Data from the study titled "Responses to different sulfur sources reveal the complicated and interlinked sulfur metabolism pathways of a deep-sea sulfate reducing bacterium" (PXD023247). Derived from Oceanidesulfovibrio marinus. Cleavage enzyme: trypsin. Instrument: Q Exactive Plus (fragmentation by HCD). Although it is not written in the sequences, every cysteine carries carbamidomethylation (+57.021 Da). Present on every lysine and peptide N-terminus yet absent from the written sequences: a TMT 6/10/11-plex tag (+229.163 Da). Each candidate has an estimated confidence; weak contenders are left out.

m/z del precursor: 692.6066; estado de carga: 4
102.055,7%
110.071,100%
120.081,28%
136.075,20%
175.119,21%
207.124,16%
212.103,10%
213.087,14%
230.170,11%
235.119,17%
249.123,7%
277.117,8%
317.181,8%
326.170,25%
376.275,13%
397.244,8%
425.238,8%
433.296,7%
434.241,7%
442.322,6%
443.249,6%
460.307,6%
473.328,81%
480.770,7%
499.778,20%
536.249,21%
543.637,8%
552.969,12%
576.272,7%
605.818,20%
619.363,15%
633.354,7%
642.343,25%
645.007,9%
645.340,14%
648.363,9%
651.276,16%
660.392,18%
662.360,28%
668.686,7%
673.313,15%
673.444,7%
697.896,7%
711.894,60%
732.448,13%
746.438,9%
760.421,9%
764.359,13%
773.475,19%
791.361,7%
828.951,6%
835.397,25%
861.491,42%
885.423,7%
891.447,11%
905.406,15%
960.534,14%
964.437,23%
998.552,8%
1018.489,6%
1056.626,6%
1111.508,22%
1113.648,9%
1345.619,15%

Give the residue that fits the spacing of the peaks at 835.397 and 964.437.
gap=129.040; residue=glutamate (E); residue mass=129.043

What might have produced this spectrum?
FLELEHPDLVPHFEALDTMER (99%)

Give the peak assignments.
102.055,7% immonium E
110.071,100% immonium H
120.081,28% immonium F
136.075,20% none
175.119,21% y1
207.124,16% internal HP-CO
212.103,10% none
213.087,14% internal PD
230.170,11% whole tag
235.119,17% internal HP
249.123,7% internal FE-CO
277.117,8% internal FE
317.181,8% none
326.170,25% internal PDL
376.275,13% none
397.244,8% none
425.238,8% internal PDLV
433.296,7% none
434.241,7% none
442.322,6% none
443.249,6% none
460.307,6% none
473.328,81% none
480.770,7% none
499.778,20% b6++
536.249,21% y4
543.637,8% none
552.969,12% b12+++
576.272,7% none
605.818,20% b8++
619.363,15% b3
633.354,7% none
642.343,25% none
645.007,9% b14+++
645.340,14% b14+++ iso1
648.363,9% none
651.276,16% y5
660.392,18% none
662.360,28% b9++
668.686,7% b15+++
673.313,15% y11++
673.444,7% none
697.896,7% none
711.894,60% b10++
732.448,13% b4
746.438,9% none
760.421,9% b11++
764.359,13% y6
773.475,19% none
791.361,7% none
828.951,6% b12++
835.397,25% y7
861.491,42% b5
885.423,7% y15++
891.447,11% none
905.406,15% none
960.534,14% none
964.437,23% y8
998.552,8% b6
1018.489,6% none
1056.626,6% none
1111.508,22% y9
1113.648,9% none
1345.619,15% y11

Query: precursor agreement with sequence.
Expected m/z 692.6045; deviation +3.0 ppm.

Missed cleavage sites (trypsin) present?
No, none.

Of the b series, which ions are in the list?
b3, b4, b5, b6, b8, b9, b10, b11, b12, b14 and b15.